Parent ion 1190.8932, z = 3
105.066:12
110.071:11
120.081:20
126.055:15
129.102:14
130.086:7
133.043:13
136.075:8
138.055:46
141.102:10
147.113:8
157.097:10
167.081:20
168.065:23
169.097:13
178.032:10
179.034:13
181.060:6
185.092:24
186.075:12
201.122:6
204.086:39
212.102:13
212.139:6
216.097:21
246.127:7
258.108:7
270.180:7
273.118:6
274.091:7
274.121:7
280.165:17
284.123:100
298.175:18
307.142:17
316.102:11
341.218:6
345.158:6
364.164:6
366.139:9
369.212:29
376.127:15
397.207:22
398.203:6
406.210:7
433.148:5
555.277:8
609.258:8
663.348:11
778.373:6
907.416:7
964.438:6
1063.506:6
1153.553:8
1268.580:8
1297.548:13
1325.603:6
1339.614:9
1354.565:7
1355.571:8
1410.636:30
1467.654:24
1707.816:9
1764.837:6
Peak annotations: 147.113 = y1+ | 307.142 = y2+ | 406.210 = y3+ | 663.348 = y5+ | 778.373 = y6+ | 907.416 = y7+ | 1153.553 = y9+ | 1268.580 = y10+ | 1339.614 = y11+ | 1707.816 = y15+ | 216.097 = b2+ | 376.127 = b3+ | 1354.565 = b11+ | 1467.654 = b12+ | 129.102 = y1-H2O+ | 130.086 = y1-NH3+ | 258.108 = internal-AAD | 280.165 = internal-LPS-H2O | 284.123 = internal-PAD | 298.175 = internal-LPS | 345.158 = internal-C[Carbamidomethyl]LA | 369.212 = internal-PSIA | 397.207 = internal-IPAD | 555.277 = internal-PSIAAD | 110.071 = Imm-H | 120.081 = Imm-F | 133.043 = Imm-C(cam) | 1355.571 = b11+ iso1
Top hit: SQC[Carbamidomethyl]LAEIEH[Carbamidomethyl]DNIPADLPSIAADFVEDKEVC[Carbamidomethyl]K - very weak, 35%; alternatively SQC[Carbamidomethyl]LAEIE[Carbamidomethyl]HDNIPADLPSIAADFVEDKEVC[Carbamidomethyl]K - very weak, 10%; alternatively SQC[Carbamidomethyl]LAE[Carbamidomethyl]IEHDNIPADLPSIAADFVEDKEVC[Carbamidomethyl]K - very weak, 10%; alternatively SQC[Carbamidomethyl]LAEIEHD[Carbamidomethyl]NIPADLPSIAADFVEDKEVC[Carbamidomethyl]K - very weak, 10%
These differ only in where the modification sits.

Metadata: This sample is of Rattus norvegicus origin. Conditions of this sample: method: nanoLC-MS/MS, data-dependent acquisition, label-free. The digesting enzyme was trypsin.